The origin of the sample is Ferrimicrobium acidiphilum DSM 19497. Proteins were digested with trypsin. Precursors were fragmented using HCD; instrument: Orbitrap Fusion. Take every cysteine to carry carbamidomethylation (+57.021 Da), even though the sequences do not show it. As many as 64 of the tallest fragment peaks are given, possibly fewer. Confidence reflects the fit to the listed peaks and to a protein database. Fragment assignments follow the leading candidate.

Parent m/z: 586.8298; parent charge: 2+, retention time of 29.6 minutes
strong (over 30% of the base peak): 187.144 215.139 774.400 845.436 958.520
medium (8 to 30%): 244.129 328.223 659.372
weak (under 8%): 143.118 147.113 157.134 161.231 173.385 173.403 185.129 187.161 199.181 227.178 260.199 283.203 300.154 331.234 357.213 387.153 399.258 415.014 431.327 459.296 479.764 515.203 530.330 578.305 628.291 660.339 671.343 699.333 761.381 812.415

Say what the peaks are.
147.113 y1 +K
260.199 y2 +I
331.234 y3 +A
459.296 y4 +Q
530.330 y5 +A
659.372 y6 +E
774.400 y7 +D
845.436 y8 +A
958.520 y9 +I
479.764 y9++
215.139 b2 +TL
328.223 b3 +I
399.258 b4 +A
187.144 a2
157.134 IA-CO internal
185.129 IA internal
300.154 IAD internal
387.153 ADEA internal

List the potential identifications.
1. TLIADEAQAIK (0.99)

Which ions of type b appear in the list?
b2, b3 and b4.